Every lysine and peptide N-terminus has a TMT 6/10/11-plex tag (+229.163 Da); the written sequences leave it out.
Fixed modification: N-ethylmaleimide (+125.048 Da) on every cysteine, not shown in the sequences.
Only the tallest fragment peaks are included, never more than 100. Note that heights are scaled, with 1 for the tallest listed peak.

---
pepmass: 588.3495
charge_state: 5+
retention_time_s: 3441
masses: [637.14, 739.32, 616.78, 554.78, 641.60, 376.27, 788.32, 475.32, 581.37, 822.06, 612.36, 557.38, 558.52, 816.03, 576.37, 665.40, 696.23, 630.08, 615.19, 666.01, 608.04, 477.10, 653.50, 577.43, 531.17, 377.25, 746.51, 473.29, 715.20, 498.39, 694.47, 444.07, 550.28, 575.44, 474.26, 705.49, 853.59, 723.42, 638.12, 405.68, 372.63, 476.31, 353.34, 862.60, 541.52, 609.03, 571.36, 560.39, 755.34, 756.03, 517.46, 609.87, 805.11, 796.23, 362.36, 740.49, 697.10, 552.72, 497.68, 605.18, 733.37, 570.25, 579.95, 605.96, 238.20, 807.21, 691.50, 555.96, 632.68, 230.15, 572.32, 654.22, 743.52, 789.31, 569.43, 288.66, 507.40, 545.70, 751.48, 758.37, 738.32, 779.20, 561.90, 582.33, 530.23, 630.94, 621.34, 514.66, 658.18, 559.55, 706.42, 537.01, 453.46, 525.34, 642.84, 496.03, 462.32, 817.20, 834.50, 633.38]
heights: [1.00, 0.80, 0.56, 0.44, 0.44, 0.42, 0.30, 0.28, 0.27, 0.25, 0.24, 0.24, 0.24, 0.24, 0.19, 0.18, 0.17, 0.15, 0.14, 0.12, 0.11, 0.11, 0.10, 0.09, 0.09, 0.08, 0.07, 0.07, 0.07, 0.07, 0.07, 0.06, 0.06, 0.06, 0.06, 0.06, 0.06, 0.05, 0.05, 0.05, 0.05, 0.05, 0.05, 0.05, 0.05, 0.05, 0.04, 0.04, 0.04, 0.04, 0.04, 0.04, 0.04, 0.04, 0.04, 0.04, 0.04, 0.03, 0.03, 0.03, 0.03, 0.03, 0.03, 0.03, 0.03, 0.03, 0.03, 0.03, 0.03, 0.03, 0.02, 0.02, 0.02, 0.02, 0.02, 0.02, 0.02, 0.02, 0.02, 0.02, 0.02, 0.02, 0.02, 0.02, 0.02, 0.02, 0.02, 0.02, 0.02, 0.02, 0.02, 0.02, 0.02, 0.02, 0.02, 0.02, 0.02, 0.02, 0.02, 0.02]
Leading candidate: VSGLGDKVDVGKDQEFTVK
Confidence in the match: very strong, 99%
Theoretical neutral mass: 2936.6994 Da; Mass error: +4.0 ppm; Bond coverage: 11 of 18; Protein's organism: Mus musculus; Neutral mass: 2936.711 Da; Stretches of unproven order: V1-G3, L4-D6, K7-V8, V10-K12
Annotated peaks:
  376.27 y1
  377.25 y1 M+1
  473.29 b3
  475.32 y2
  476.31 y2 M+1
  576.37 y3
  577.43 y3 M+1
  608.04 b8^2
  615.19 b12^3
  653.50 b13^3
  665.40 b9^2
  696.23 b14^3
  723.42 y4
  739.32 b15^3
  758.37 b6
  788.32 b16^3
  822.06 b17^3

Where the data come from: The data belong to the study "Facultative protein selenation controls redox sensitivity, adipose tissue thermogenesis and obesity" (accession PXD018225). Derived from Mus musculus. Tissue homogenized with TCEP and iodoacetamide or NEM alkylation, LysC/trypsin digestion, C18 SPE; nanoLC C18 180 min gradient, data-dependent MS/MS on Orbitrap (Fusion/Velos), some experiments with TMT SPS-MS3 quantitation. Digestion of the proteins employed trypsin. Instrument = LTQ Orbitrap Velos; fragmentation = CID. MS2 resolution: low (0.5 m/z tolerance).